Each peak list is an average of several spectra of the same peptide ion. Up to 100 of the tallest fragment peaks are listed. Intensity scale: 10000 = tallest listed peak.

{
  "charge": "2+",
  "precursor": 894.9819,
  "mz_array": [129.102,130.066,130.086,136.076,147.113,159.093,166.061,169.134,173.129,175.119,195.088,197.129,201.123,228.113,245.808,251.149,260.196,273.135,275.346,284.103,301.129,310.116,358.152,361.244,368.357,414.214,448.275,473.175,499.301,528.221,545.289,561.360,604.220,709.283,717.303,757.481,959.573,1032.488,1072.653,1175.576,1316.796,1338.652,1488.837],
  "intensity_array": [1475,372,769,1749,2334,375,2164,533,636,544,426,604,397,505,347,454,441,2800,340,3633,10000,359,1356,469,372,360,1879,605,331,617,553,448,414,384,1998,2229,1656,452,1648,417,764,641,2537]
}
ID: YHGDMLLTTPVISTLK (99%)
PTMs: none; Molecular formula: C81H133N19O24S; Calculated mass: 1787.9492 Da; Explained intensity: 76%; Backbone bonds with an ion: 12 of 15; Source protein: Lipopolysaccharide heptosyltransferase 3 (waaQ, P25742); Taxon: Escherichia coli; Order not fixed by the main ion series: Y1-H2, P10-V11
Annotated peaks: y1-H2O+ at 129.102, y1-NH3+ at 130.086, Y immonium at 136.076, y1+ at 147.113, PV-CO internal at 169.134, IS-CO internal at 173.129, HG internal at 195.088, PV internal at 197.129, IS internal at 201.123, y2+ at 260.196, a2+ at 273.135, b2+ at 301.129, HGD internal at 310.116, b3+ at 358.152, y3+ at 361.244, y4+ at 448.275, b4+ at 473.175, y5+ at 561.360, b5+ at 604.220, b6+ at 717.303, y7+ at 757.481, y9+ at 959.573, b9+ at 1032.488, y10+ at 1072.653, y12+ at 1316.796, y14+ at 1488.837

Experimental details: The sample under study is from Escherichia coli. Precursor fragmentation: HCD.